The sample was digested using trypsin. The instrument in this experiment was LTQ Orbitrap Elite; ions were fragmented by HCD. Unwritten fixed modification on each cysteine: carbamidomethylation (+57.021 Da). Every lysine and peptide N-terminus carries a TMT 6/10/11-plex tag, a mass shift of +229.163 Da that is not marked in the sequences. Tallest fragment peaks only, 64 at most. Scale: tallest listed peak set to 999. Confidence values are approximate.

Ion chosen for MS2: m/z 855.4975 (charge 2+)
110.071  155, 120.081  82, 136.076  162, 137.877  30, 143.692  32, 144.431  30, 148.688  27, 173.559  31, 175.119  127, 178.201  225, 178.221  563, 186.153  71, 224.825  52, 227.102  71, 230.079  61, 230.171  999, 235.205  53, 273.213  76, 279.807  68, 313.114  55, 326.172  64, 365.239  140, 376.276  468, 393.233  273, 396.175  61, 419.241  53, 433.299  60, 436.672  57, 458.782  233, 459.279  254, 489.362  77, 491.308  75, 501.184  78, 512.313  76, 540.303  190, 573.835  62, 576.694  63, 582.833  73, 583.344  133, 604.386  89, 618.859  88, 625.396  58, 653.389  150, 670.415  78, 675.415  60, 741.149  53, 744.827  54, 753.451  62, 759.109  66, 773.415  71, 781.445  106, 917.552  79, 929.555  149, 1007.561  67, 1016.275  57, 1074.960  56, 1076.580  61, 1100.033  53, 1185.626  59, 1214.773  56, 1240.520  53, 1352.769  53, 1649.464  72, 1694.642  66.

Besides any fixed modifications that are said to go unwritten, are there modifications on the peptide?
Negative.

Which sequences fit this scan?
YFLQPEVLDK
Estimated probability: 0.99

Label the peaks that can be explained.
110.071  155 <unknown>, 120.081  82 <immonium F>, 136.076  162 <immonium Y>, 137.877  30 <unknown>, 143.692  32 <unknown>, 144.431  30 <unknown>, 148.688  27 <unknown>, 173.559  31 <unknown>, 175.119  127 <unknown>, 178.201  225 <unknown>, 178.221  563 <unknown>, 186.153  71 <unknown>, 224.825  52 <unknown>, 227.102  71 <unknown>, 230.079  61 <unknown>, 230.171  999 <tag ion>, 235.205  53 <unknown>, 273.213  76 <unknown>, 279.807  68 <unknown>, 313.114  55 <unknown>, 326.172  64 <PEV internal>, 365.239  140 <a1>, 376.276  468 <y1>, 393.233  273 <b1>, 396.175  61 <unknown>, 419.241  53 <unknown>, 433.299  60 <unknown>, 436.672  57 <unknown>, 458.782  233 <unknown>, 459.279  254 <unknown>, 489.362  77 <unknown>, 491.308  75 <y2>, 501.184  78 <unknown>, 512.313  76 <a2>, 540.303  190 <b2>, 573.835  62 <unknown>, 576.694  63 <unknown>, 582.833  73 <unknown>, 583.344  133 <unknown>, 604.386  89 <y3>, 618.859  88 <unknown>, 625.396  58 <a3>, 653.389  150 <b3>, 670.415  78 <unknown>, 675.415  60 <unknown>, 741.149  53 <unknown>, 744.827  54 <unknown>, 753.451  62 <a4>, 759.109  66 <unknown>, 773.415  71 <unknown>, 781.445  106 <b4>, 917.552  79 <unknown>, 929.555  149 <y6>, 1007.561  67 <unknown>, 1016.275  57 <unknown>, 1074.960  56 <unknown>, 1076.580  61 <unknown>, 1100.033  53 <unknown>, 1185.626  59 <unknown>, 1214.773  56 <unknown>, 1240.520  53 <unknown>, 1352.769  53 <unknown>, 1649.464  72 <unknown>, 1694.642  66 <unknown>.

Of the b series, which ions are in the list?
b1, b2, b3 and b4.